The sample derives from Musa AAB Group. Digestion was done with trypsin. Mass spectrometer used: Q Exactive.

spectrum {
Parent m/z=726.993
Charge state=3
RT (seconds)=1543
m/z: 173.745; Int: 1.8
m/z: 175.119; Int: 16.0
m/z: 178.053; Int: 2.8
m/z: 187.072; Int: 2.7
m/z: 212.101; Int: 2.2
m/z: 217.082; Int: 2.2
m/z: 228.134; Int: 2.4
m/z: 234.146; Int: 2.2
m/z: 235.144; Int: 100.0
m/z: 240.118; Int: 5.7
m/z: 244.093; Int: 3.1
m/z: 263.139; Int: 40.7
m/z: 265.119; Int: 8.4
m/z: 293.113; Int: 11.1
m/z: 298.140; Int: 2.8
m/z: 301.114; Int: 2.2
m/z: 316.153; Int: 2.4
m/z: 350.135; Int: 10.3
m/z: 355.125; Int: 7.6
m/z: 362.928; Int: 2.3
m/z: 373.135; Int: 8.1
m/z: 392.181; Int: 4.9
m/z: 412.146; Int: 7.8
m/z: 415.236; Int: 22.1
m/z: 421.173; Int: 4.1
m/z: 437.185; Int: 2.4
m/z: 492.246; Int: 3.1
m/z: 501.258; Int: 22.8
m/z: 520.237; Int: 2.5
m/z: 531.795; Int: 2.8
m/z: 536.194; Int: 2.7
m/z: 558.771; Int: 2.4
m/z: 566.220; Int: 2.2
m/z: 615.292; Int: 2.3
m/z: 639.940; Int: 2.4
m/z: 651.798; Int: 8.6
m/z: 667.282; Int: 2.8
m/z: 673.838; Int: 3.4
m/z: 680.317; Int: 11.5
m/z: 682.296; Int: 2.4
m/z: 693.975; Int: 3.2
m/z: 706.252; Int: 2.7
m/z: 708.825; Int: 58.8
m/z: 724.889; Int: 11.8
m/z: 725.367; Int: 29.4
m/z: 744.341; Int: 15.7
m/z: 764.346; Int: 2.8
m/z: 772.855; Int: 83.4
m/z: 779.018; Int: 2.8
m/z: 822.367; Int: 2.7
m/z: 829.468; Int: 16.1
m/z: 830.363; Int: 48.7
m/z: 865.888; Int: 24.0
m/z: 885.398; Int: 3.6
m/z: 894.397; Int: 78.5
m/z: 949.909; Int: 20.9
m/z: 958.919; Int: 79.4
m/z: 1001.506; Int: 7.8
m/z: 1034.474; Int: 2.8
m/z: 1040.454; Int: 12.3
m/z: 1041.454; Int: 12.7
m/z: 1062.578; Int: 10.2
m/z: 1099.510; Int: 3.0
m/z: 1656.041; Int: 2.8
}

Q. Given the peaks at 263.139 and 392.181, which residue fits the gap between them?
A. The peaks are 129.042 apart, matching glutamate (E) with residue mass 129.043.

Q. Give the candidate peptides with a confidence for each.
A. VYEGADGAGGGEDGDAGRLQER
Probability: 0.99
Lower-ranked matches: n/a

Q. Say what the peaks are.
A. {"y1": 175.119, "y7": 829.468, "y7^2": 415.236, "y9": 1001.506, "y9^2": 501.258, "y10^2": 558.771, "y12^2": 651.798, "y13^2": 680.317, "y14^2": 708.825, "y15^2": 744.341, "y16^2": 772.855, "y17^2": 830.363, "y18^2": 865.888, "y19^2": 894.397, "y20^2": 958.919, "y21^2": 1040.454, "b2": 263.139, "b3": 392.181, "b5": 520.237, "y9-H2O^2": 492.246, "y10-NH3": 1099.510, "y16-NH3^2": 764.346, "y19-H2O^2": 885.398, "y20-H2O^2": 949.909, "a2": 235.144, "EG internal": 187.072, "GAD internal": 244.093, "YE-CO internal": 265.119, "YE internal": 293.113, "GADG internal": 301.114, "YEG internal": 350.135, "EGAD internal": 373.135, "YEGA internal": 421.173}

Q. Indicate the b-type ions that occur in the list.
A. b2, b3 and b5.

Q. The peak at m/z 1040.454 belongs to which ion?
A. m/z: 1040.454 | Ion: y21^2 | Description: the last 21 residues (YEGADGAGGGEDGDAGRLQER), charge 2+

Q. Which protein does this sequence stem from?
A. (wild Malaysian banana) hypothetical protein (GSMUA_120480.1, A0A804IQ12, Musa acuminata), residues 109 to 130; it is shared, with other genes numbering 1.

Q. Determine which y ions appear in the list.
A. y1, y7, y9, y10, y12, y13, y14, y15, y16, y17, y18, y19, y20 and y21.